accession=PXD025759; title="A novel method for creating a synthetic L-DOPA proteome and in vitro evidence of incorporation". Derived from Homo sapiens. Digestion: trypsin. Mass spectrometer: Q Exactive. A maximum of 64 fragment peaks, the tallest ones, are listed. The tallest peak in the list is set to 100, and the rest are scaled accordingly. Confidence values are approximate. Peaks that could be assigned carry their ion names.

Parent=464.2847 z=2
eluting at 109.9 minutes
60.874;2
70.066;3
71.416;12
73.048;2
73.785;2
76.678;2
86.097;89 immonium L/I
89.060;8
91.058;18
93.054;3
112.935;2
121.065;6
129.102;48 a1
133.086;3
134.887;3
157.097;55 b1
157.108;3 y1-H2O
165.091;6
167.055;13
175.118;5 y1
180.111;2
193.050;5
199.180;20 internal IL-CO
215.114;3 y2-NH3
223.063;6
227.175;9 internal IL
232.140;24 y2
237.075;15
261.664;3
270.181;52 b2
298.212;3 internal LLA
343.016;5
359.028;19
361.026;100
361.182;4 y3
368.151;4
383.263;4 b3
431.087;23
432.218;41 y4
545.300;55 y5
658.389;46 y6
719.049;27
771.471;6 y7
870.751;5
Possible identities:
#1 [+43.0058]-IILLAEGR, probability 0.85
#2 other, probability 0.15
Modifications: carbamylation on the N-terminus | Species: Homo sapiens